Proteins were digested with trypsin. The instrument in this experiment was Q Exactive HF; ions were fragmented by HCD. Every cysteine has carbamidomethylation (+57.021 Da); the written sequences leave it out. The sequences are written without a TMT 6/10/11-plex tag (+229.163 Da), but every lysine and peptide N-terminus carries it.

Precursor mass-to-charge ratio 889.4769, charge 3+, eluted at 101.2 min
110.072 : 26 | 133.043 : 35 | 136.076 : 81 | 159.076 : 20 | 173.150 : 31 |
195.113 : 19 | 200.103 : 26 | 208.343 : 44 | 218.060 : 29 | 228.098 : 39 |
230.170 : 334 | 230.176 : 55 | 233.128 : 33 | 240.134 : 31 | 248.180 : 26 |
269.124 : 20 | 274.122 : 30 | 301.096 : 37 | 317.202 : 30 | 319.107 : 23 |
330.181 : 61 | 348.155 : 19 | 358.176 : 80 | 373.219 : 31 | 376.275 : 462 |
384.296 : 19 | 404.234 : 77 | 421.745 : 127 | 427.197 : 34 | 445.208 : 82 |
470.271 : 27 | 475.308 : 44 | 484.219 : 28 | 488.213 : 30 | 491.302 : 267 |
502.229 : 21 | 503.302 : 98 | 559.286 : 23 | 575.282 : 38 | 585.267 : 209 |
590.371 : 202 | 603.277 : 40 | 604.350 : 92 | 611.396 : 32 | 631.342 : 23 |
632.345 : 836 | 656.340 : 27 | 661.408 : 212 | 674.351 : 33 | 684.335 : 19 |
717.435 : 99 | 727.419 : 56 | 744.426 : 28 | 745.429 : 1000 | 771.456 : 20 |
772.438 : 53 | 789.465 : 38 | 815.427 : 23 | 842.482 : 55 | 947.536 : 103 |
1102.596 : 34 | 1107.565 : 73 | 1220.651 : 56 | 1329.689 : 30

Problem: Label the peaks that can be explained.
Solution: imm. C(cam) at 133.043 | imm. Y at 136.076 | int(GT) at 159.076 | int(PP) at 195.113 | int(QA) at 200.103 | int(CG) at 218.060 | whole tag at 230.170 | int(LC) at 274.122 | int(CGT-H2O) at 301.096 | b1 at 317.202 | int(CGT) at 319.107 | int(PYS) at 348.155 | int(PPY) at 358.176 | y1 at 376.275 | b2 at 404.234 | int(PPYS) at 445.208 | a3 at 475.308 | y2 at 491.302 | int(PPYSG) at 502.229 | b3 at 503.302 | y3 at 590.371 | int(PPYSGT) at 603.277 | a4 at 604.350 | b4 at 632.345 | y4 at 661.408 | a5 at 717.435 | b5-H2O at 727.419 | b5 at 745.429 | y5-H2O at 771.456 | y5-NH3 at 772.438 | y5 at 789.465 | b6 at 842.482 | y7 at 947.536 | b8 at 1102.596 | y8 at 1107.565 | y9 at 1220.651 | b11-H2O at 1329.689

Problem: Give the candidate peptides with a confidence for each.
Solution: SSVELPPYSGTVLCGTQAVDK
Confidence: near certain, 99%

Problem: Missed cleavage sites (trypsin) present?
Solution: Missed sites: 0.

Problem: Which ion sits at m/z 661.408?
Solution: You are looking at y4 at m/z 661.408, which corresponds to the last 4 residues (AVDK), charge 1+.

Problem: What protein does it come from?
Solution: Ubiquitin carboxyl-terminal hydrolase 10 (USP10, Q14694), residues 27 to 47.